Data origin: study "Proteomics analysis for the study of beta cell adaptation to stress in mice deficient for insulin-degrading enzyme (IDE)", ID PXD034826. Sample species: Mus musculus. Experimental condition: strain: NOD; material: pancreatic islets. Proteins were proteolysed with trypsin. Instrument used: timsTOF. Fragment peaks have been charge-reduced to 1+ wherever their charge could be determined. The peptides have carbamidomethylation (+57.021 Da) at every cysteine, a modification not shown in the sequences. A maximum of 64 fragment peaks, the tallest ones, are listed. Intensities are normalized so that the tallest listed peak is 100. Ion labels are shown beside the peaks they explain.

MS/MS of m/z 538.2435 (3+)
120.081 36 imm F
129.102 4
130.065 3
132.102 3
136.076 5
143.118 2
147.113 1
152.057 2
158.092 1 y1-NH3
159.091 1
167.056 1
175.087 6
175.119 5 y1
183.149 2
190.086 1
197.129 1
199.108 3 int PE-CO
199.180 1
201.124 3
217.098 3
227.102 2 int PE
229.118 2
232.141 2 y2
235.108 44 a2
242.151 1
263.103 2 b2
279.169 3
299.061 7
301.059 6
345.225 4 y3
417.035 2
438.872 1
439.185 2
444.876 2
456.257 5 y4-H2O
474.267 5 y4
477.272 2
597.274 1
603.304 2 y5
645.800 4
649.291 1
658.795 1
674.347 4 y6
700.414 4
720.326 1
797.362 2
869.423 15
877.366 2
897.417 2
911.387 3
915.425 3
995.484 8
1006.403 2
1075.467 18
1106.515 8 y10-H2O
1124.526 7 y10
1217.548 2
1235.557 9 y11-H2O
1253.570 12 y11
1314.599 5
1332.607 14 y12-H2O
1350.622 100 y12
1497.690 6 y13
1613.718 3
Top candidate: DFPEEVAIAEELGR plus a calcium ion in place of two protons (+37.947 Da), site not determined [0.90]
Protein: Pro-glucagon (Gcg, P55095) | Neutral mass: 1611.709 Da